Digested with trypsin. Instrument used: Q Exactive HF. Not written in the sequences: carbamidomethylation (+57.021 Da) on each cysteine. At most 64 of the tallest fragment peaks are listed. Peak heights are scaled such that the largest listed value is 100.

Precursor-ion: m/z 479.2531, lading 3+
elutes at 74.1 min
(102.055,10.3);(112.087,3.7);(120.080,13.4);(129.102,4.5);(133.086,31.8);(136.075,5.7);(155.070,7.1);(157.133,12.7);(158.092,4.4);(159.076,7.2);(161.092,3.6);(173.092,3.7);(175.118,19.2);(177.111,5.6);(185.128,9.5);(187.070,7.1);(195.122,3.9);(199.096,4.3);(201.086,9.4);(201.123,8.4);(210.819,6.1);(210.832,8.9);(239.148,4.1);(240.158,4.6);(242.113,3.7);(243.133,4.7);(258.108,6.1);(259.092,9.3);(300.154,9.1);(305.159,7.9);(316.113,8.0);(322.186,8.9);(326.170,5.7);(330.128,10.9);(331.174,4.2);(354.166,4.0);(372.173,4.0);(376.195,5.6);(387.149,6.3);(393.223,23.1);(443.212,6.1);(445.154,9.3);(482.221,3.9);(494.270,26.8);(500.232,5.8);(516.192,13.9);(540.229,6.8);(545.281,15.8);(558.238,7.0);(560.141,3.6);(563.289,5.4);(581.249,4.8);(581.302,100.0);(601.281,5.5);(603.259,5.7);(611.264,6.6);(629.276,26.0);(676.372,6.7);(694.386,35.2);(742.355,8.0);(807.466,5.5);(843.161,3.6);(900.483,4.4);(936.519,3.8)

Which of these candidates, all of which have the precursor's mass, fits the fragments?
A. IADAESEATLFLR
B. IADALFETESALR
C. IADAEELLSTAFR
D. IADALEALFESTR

Final answer: C, IADAEELLSTAFR. Matched b and y ion counts: 5 for A, 4 for B, 13 for C and 3 for D.

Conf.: 99%
What each peak is: 102.055 immonium E, 112.087 immonium R-NH3, 120.080 immonium F, 157.133 a2, 158.092 y1-NH3, 159.076 int AD-CO, 173.092 int TA, 175.118 y1, 185.128 b2, 187.070 int AD, 201.086 int AE, 201.123 int LS, 243.133 int EL, 258.108 int ADA, 259.092 int EE, 300.154 b3, 305.159 y2-NH3, 316.113 int DAE, 322.186 y2, 330.128 int AEE, 354.166 int EEL-H2O, 372.173 int EEL, 376.195 y3-NH3, 387.149 int ADAE, 393.223 y3, 443.212 int AEEL, 445.154 int DAEE, 482.221 b5-H2O, 494.270 y4, 500.232 b5, 563.289 y5-H2O, 581.302 y5, 601.281 a6, 611.264 b6-H2O, 629.276 b6, 676.372 y6-H2O, 694.386 y6, 742.355 b7, 807.466 y7, 936.519 y8